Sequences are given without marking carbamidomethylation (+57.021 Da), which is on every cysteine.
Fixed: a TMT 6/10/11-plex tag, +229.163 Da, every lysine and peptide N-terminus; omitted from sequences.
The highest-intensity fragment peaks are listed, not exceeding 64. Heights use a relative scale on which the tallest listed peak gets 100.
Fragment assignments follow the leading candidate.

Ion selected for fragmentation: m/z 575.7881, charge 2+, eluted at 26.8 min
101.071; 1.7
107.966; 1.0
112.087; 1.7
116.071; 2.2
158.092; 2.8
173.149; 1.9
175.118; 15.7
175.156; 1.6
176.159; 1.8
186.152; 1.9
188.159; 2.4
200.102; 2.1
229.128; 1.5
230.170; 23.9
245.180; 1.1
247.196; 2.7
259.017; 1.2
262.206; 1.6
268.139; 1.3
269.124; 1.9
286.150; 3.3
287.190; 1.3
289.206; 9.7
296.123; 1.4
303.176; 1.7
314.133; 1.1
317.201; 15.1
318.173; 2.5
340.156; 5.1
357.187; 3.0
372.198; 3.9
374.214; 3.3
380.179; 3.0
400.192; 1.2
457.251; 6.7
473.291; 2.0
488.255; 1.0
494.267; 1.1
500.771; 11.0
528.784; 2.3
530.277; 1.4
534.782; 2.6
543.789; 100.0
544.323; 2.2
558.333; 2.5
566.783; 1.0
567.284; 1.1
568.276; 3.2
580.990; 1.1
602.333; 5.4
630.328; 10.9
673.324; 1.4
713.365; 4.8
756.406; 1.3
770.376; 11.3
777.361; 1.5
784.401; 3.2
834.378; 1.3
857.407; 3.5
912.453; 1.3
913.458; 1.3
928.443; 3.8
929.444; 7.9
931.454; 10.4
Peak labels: 175.118 is y1 | 303.176 is y2 | 374.214 is y3 | 834.378 is y7 | 317.201 is b1 | 630.328 is b4 | 777.361 is b5 | 158.092 is y1-NH3 | 286.150 is y2-NH3 | 357.187 is y3-NH3 | 457.251 is y4-CH4SO | 673.324 is y6-CH4SO | 770.376 is y7-CH4SO | 713.365 is b5-CH4SO | 784.401 is b6-CH4SO | 289.206 is a1 | 473.291 is a3 | 602.333 is a4 | 543.789 is precursor-CH4SO 2+ | 566.783 is precursor-H2O 2+ | 296.123 is int. PSE-H2O | 314.133 is int. PSE | 101.071 is imm(Q) | 112.087 is imm(R-NH3) | 230.170 is cleaved tag | 567.284 is precursor-H2O 2+ 13C
Suggested sequence: SPSEM(ox)AQR
How sure: very high, 99%
Could also be: none
Modified residues: oxidation on M5 | Error: -3.0 ppm | Bond coverage: 5 of 7 | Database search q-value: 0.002 | Source protein: PAS domain-containing serine/threonine-protein kinase (Pask, Q8CEE6) | Protein positions: 1347-1354 | Order taken from the database: P2-E4

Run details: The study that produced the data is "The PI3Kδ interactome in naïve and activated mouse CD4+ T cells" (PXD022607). Species of origin: Mus musculus. Proteins were digested with trypsin. MS instrument: Q Exactive Plus | fragmentation: HCD.